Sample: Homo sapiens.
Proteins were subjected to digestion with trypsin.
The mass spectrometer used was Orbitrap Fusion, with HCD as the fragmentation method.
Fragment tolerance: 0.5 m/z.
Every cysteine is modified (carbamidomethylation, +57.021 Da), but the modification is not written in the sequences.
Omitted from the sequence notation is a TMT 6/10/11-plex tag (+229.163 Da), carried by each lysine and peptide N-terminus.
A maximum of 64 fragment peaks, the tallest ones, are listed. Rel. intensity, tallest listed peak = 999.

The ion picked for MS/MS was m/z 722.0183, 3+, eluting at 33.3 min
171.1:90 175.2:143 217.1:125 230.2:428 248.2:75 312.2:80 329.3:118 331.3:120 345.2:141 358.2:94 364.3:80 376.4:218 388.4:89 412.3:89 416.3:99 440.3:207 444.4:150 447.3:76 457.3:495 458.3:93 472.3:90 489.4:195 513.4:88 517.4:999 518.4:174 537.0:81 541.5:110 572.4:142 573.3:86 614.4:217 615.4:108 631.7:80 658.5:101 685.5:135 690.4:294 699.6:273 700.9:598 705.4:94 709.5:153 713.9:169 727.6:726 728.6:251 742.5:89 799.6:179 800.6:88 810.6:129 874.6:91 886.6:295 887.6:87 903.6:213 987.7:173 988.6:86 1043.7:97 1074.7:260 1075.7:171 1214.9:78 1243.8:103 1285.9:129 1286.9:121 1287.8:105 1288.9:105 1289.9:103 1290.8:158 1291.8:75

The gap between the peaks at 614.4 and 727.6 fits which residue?
A gap of 113.2 fits leucine or isoleucine (L/I), residue mass 113.1.

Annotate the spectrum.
{"y1": 175.2, "y3": 329.3, "b1": 331.3, "b5(2+)": 364.3, "b2": 388.4, "y4-NH3": 440.3, "y4": 457.3, "y4 13C": 458.3, "a3": 489.4, "b3": 517.4, "b3 13C": 518.4, "y5": 572.4, "b4": 614.4, "b4 13C": 615.4, "y6": 685.5, "a5": 699.6, "b5-H2O": 709.5, "b5": 727.6, "b5 13C": 728.6, "y7": 799.6, "y7 13C": 800.6, "b6": 874.6, "y8": 886.6, "y8 13C": 887.6, "y9": 987.7, "y9 13C": 988.6, "y10": 1074.7, "y10 13C": 1075.7, "y12": 1290.8, "y12 13C": 1291.8}

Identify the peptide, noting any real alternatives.
- TGEPLM[+15.9949]SESTSNIDQGPR 0.99